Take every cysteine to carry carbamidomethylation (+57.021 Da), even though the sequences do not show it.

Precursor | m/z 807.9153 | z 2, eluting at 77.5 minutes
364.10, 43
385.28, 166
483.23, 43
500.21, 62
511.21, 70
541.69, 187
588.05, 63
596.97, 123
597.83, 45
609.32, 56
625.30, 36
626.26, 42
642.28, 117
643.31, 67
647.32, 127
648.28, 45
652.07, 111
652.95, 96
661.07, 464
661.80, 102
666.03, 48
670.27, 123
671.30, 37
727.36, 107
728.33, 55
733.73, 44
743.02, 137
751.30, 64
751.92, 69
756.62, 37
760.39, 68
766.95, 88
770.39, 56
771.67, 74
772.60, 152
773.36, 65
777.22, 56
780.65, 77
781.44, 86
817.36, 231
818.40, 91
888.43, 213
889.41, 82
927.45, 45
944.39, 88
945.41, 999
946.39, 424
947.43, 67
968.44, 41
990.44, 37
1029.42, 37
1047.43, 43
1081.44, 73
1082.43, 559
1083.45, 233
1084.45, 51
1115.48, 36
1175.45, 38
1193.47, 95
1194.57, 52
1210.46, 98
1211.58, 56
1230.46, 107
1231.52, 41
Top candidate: LYQQHGAGLFDVTR[+10.0083]
ID confidence: very strong
Modified residues: a heavy SILAC label on R14; Chemical formula: C66[13C]6H109N17[15N]4O21; Precursor mass error: -1.8 ppm; Cleavages seen: 10 of 13; From protein: Tripeptidyl-peptidase 1 (TPP1, O14773); Protein positions: 507-520; Neutral mass: 1613.816 Da; Order not shown by the fragments: Y2-Q3, V12-R14
Peaks accounted for: 385.28 y3, 483.23 y4-NH3, 500.21 y4, 541.69 y10^2, 596.97 y11-H2O^2, 642.28 a5, 647.32 y5, 648.28 y5 13C, 652.07 b5-H2O, 661.07 y12-H2O^2, 670.27 b5, 671.30 b5 13C, 727.36 b6, 728.33 b6 13C, 751.30 y13^2, 760.39 y6, 781.44 b7-NH3, 817.36 y7, 818.40 y7 13C, 888.43 y8, 889.41 y8 13C, 927.45 y9-H2O, 945.41 y9, 946.39 y9 13C, 968.44 b9, 1082.43 y10, 1083.45 y10 13C, 1115.48 b10, 1193.47 y11-NH3, 1194.57 y11-NH3 13C, 1210.46 y11, 1211.58 y11 13C, 1230.46 b11, 1231.52 b11 13C

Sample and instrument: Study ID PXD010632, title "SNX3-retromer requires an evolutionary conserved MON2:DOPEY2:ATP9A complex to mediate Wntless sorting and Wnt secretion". The sample derives from Homo sapiens. Sample conditions: strain: RPE-1; material: cell lysate; extract: GFP nanotrap immunoprecipitation; silac channels: GFP (light), GFP-SNX3 (medium), GFP-SNX12 (heavy). Digestion was done with trypsin. The mass spectrometer used was LTQ Orbitrap Velos, with CID as the fragmentation method. MS2 resolution: low (0.5 m/z tolerance).